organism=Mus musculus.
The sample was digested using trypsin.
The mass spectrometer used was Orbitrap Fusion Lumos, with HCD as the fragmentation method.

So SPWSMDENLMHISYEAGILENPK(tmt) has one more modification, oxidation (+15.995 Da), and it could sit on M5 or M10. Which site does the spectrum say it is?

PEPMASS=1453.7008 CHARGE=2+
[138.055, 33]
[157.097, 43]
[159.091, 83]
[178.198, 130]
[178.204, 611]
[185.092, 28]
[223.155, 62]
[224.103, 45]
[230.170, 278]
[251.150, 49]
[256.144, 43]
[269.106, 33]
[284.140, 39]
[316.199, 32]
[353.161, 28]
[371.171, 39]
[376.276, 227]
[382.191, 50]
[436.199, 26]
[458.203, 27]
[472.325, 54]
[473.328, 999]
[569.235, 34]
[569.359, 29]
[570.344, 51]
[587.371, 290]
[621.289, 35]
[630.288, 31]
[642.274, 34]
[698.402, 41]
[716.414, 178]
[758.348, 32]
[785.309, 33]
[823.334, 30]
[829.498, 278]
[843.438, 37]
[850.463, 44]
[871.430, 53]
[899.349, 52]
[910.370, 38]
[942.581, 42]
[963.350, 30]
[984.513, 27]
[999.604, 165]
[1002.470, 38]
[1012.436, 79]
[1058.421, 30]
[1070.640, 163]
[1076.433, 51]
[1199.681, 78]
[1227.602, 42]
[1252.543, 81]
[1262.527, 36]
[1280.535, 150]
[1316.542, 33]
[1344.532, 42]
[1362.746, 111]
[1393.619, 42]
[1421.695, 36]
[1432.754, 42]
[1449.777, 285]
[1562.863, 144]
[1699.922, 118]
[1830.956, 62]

When tested against b8 at 963.350, b9 at 1076.433 and y14 at 1830.956, the placement at M5 holds and the placement at M10 does not. The residue carrying it is M5: SPWSM(ox)DENLMHISYEAGILENPK(tmt).

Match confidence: 99%
Annotation:
  157.097 a2
  159.091 Imm-W
  185.092 b2
  223.155 HI-CO internal
  230.170 whole tag
  251.150 HI internal
  256.144 PW-CO internal
  269.106 MH internal
  284.140 PW internal
  353.161 b3-H2O
  371.171 b3
  376.276 y1
  382.191 LMH internal
  458.203 b4
  473.328 y2
  569.359 y3-H2O
  570.344 y3-NH3
  587.371 y3
  698.402 y4-H2O
  716.414 y4
  785.309 b7-CH4SO
  829.498 y5
  850.463 y13 2+
  899.349 b8-CH4SO
  910.370 b15-NH3 2+
  942.581 y6
  963.350 b8
  999.604 y7
  1012.436 b9-CH4SO
  1058.421 b9-H2O
  1070.640 y8
  1076.433 b9
  1199.681 y9
  1280.535 b11-CH4SO
  1316.542 a11
  1344.532 b11
  1362.746 y10
  1393.619 b12-CH4SO
  1421.695 p-CH4SO 2+
  1432.754 y11-NH3
  1449.777 y11
  1562.863 y12
  1699.922 y13
  1830.956 y14